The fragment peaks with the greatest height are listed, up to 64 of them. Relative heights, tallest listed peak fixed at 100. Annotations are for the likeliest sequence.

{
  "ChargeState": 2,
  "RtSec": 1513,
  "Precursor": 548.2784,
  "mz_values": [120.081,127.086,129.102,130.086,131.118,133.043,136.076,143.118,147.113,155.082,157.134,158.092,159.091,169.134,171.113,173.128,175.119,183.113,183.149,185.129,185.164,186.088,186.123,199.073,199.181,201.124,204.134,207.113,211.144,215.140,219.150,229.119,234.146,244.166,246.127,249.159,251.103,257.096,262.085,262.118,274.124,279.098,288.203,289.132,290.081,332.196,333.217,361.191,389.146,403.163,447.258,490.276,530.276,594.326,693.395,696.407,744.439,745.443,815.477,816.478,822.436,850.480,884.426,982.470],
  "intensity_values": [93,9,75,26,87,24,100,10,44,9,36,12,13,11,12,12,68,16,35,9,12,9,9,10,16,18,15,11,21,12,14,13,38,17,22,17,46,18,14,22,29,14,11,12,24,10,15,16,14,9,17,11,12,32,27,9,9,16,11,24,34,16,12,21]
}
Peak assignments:
  147.113 y1+
  234.146 y2+
  333.217 y3+
  447.258 y4+
  594.326 y5+
  822.436 y7+
  982.470 y8+
  274.124 b2+
  389.146 b3+
  129.102 y1-H2O+
  130.086 y1-NH3+
  246.127 a2+
  361.191 int FNV
  120.081 immonium F
  133.043 immonium C(cam)
Proposed peptide: LC[Carbamidomethyl]DIFNVSK
ID confidence: secure, 99%
PTMs: carbamidomethylation on C2
Formula: C48H78N12O15S
Calculated mass: 1094.5430 Da
Precursor mass error: -0.7 ppm
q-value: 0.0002
Measured neutral mass: 1094.542 Da
Order not shown by the fragments: none

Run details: Digested with trypsin. Fragmentation was carried out by HCD, with Q Exactive HF as the instrument.